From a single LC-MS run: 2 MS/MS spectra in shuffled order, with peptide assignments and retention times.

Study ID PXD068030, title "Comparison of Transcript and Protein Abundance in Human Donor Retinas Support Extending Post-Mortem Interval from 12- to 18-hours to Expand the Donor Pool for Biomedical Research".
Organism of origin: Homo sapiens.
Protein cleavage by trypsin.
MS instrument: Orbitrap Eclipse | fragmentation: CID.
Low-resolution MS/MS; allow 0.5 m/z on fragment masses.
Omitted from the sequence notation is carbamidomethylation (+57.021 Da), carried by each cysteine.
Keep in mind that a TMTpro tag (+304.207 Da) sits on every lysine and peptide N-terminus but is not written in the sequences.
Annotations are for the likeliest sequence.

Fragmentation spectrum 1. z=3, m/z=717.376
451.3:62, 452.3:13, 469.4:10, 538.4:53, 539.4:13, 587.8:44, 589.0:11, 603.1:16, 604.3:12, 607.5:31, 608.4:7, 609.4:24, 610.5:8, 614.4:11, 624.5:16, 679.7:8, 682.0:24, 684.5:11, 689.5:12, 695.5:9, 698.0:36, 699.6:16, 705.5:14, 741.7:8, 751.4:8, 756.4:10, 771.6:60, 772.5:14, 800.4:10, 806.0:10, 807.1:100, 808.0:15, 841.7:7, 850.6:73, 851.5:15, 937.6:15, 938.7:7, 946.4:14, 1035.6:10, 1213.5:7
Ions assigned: 451.3 [y1]; 538.4 [y2]; 609.4 [y3]; 756.4 [y4]; 1035.6 [b5]; 698.0 [b8 2+]; 771.6 [b9 2+]; 807.1 [b10 2+]; 850.6 [b11 2+]; 624.5 [b7-H2O 2+]; 539.4 [y2 iso1]; 610.5 [y3 iso1]
Best match: FFCLYTEEFASK - 0.99
Recorded at 91.7 min

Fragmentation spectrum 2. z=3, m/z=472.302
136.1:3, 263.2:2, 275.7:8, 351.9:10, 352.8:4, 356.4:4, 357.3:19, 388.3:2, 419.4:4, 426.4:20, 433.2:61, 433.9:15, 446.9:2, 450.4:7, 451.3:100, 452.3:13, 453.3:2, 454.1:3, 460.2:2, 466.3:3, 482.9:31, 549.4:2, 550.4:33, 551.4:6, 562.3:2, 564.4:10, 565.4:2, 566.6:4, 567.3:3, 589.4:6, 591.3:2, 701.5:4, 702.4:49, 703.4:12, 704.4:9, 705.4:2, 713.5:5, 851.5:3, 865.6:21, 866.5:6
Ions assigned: 451.3 [y1]; 550.4 [y2]; 275.7 [y2 2+]; 713.5 [y3]; 357.3 [y3 2+]; 419.4 [b1]; 589.4 [b3]; 702.4 [b4]; 351.9 [b4 2+]; 865.6 [b5]; 433.2 [b5 2+]; 482.9 [b6 2+]; 136.1 [immonium Y]; 452.3 [y1 iso1]; 551.4 [y2 iso1]; 703.4 [b4 iso1]
Best match: NLGLYVK - 0.98
Recorded at 59.9 min